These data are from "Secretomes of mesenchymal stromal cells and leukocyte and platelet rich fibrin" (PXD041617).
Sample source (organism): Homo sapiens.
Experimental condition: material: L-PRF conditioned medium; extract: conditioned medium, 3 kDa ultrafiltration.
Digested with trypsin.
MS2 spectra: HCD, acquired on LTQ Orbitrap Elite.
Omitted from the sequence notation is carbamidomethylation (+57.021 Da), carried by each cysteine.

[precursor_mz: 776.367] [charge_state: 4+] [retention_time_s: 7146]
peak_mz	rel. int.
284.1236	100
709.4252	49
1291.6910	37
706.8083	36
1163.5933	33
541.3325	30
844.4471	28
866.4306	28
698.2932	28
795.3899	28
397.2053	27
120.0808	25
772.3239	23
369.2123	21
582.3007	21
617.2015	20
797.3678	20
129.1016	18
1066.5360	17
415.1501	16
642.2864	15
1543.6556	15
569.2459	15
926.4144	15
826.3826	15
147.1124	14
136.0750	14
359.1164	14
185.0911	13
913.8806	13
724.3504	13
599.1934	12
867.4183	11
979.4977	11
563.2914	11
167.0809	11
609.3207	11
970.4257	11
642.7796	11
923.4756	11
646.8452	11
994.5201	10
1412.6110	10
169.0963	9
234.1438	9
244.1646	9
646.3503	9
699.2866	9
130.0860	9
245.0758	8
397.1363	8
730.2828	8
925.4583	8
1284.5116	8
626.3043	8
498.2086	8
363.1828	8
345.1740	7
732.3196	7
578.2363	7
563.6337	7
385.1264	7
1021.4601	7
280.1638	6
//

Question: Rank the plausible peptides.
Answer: KSHCIAEVENDEMPADLPSLAADFVESK [99%]

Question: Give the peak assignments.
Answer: 147.1124 = y1; 234.1438 = y2; 363.1828 = y3; 609.3207 = y5; 724.3504 = y6; 795.3899 = y7; 866.4306 = y8; 979.4977 = y9; 1066.5360 = y10; 1163.5933 = y11; 582.3007 = y11++; 626.3043 = b5; 826.3826 = b7; 925.4583 = b8; 642.2864 = b11++; 1412.6110 = b12; 706.8083 = b12++; 1543.6556 = b13; 772.3239 = b13++; 913.8806 = b16++; 970.4257 = b17++; 129.1016 = y1-H2O; 130.0860 = y1-NH3; 345.1740 = y3-H2O; 698.2932 = b12-NH3++; 284.1236 = int. PAD; 359.1164 = int. END; 369.2123 = int. PSLA; 385.1264 = int. SHC; 397.2053 = int. PADL; 498.2086 = int. SHCI; 120.0808 = imm F